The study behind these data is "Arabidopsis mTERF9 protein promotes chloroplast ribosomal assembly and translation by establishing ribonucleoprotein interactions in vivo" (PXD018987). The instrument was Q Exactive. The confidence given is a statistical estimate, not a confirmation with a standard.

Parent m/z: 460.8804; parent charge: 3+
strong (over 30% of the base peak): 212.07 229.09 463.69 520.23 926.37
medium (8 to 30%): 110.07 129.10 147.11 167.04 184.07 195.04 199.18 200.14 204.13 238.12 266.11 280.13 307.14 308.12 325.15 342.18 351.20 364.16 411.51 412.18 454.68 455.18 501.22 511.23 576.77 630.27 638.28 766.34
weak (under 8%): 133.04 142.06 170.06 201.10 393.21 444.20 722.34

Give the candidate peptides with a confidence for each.
- NNLICGQHHC(+57.02)GK 0.99

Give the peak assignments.
| m/z | ion |
|---|---|
| 147.11 | y1 +K |
| 204.13 | y2 +G |
| 364.16 | y3 +C(+57.02) |
| 501.22 | y4 +H |
| 638.28 | y5 +H |
| 766.34 | y6 +Q |
| 412.18 | y7++ +G |
| 926.37 | y8 +C |
| 463.69 | y8++ |
| 520.23 | y9++ +I |
| 576.77 | y10++ +L |
| 229.09 | b2 +NN |
| 342.18 | b3 +L |
| 129.10 | y1-H2O |
| 455.18 | y8-NH3++ |
| 212.07 | b2-NH3 |
| 325.15 | b3-NH3 |
| 201.10 | a2 |
| 110.07 | imm. H |
| 133.04 | imm. C(cam) |